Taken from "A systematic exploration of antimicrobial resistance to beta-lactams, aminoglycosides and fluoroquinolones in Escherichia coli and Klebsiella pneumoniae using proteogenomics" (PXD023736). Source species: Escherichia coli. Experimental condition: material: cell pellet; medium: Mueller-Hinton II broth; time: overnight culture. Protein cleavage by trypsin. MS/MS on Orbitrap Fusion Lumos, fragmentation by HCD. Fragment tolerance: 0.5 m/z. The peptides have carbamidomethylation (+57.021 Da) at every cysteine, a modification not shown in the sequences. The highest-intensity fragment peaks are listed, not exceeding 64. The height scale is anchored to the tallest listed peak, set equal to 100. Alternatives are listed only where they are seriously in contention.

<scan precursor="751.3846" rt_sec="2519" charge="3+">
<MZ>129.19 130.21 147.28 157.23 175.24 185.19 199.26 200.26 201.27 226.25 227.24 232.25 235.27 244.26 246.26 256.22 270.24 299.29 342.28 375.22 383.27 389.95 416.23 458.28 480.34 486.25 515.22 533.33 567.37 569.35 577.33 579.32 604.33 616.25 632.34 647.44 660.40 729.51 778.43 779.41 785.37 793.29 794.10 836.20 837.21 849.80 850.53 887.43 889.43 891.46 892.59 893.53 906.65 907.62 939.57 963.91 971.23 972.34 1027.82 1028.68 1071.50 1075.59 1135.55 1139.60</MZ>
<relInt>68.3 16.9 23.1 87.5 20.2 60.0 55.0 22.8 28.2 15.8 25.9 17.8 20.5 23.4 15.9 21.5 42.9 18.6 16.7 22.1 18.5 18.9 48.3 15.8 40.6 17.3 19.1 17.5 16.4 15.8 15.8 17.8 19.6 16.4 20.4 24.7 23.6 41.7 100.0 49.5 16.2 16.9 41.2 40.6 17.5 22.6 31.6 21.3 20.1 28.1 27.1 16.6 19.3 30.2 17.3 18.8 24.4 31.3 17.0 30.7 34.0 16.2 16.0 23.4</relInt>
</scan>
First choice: AIAEQCDVIITM[Oxidation]LPNSPHVK (0.99)
Modifications: oxidation on M12 | Elemental formula: C97H162N26O31S2 | Theoretical neutral mass: 2251.1341 Da | Intensity explained: 34% | Cleavages seen: 11 of 19 | Organism: Escherichia coli | Neutral mass: 2251.132 Da
Identified fragments: 778.43: y7 | 157.23: a2 | 129.19: y1-H2O | 185.19: b2 | 779.41: y7 iso1 | 480.34: y4 | 891.46: y8 | 1139.60: y10 | 147.28: y1 | 256.22: b3 | 887.43: b8 | 389.95: y7++ | 383.27: y3 | 567.37: y5 | 246.26: y2